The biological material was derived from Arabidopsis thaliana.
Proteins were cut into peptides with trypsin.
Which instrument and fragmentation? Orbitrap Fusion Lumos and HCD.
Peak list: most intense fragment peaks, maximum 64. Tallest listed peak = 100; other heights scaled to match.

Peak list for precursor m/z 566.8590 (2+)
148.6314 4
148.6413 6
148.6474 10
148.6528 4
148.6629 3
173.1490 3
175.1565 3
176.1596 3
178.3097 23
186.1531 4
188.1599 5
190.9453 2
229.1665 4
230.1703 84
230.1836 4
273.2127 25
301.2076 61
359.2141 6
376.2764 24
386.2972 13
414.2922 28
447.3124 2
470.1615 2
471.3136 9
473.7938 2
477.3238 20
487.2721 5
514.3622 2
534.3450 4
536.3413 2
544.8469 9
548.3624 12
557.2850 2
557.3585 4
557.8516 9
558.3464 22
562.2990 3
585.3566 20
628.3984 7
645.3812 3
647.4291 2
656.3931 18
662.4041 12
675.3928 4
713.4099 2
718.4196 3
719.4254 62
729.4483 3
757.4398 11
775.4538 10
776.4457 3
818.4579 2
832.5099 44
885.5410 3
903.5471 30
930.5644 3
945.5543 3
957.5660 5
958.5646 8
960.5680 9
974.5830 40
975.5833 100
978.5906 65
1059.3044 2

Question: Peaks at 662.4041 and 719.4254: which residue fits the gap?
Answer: They sit 57.0213 apart, and that matches glycine (G) (residue mass 57.0215).

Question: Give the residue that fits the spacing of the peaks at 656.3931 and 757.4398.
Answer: The spacing of 101.0467 matches threonine (T), whose residue mass is 101.0477.

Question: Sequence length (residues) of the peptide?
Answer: The peptide has 7 residues.

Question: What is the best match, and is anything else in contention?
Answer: [TMT6plex]-AIGNATK[TMT6plex] [99%]

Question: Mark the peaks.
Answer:
230.17	whole tag
273.21	a1
301.21	b1
376.28	y1
386.30	a2
414.29	b2
471.31	b3
477.32	y2
548.36	y3
557.36	a4
557.85	precursor-H2O^2
558.35	precursor-NH3^2
585.36	b4
628.40	a5
645.38	y4-NH3
656.39	b5
662.40	y4
719.43	y5
729.45	a6
757.44	b6
832.51	y6

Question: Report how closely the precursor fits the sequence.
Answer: With a calculated m/z of 566.8582, the error comes to +1.5 ppm.